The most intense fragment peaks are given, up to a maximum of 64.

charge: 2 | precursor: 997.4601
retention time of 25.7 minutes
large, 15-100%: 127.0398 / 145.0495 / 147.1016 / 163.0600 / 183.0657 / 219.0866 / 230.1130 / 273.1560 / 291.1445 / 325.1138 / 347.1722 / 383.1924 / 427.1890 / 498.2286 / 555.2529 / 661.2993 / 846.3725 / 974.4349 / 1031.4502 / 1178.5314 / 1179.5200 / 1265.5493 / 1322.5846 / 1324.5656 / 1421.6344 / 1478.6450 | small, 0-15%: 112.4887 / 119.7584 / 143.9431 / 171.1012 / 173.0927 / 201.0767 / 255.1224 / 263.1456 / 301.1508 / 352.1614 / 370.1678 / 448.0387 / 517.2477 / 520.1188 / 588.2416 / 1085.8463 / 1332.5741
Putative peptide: TAGASGAGVGSFGGAGQGSGGGGGGR (confidence 99%)
PTMs: none
Chemical formula: C78H124N30O32
Monoisotopic mass: 1992.8998 Da
Precursor mass error: +2.9 ppm
Intensity explained: 50%
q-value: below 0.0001
Protein: EF-hand domain-containing protein (CHLRE_01g055428v5, A0A2K3E8C8)
Taxon: Chlamydomonas reinhardtii
Measured neutral mass: 1992.906 Da
Order not shown by the fragments: T1-A2, S5-A7, G14-A15, G16-Q17, G18-S19, G20-R26
Explained peaks: 1322.5846: y17; 1031.4502: y14; 1478.6450: y19; 846.3725: y11; 230.1130: b3; 661.2993: y9; 1178.5314: y15; 1265.5493: y16; 974.4349: y13; 555.2529: b8-H2O; 1421.6344: y18; 273.1560: a4; 427.1890: b6-H2O; 498.2286: b7-H2O; 173.0927: b2; 517.2477: y7; 370.1678: b5-H2O; 301.1508: b4

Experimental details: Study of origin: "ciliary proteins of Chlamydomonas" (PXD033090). The analysed material came from Chlamydomonas reinhardtii. Digestion protease: trypsin. Mass spectrometer: Q Exactive HF. Fragmentation method: HCD.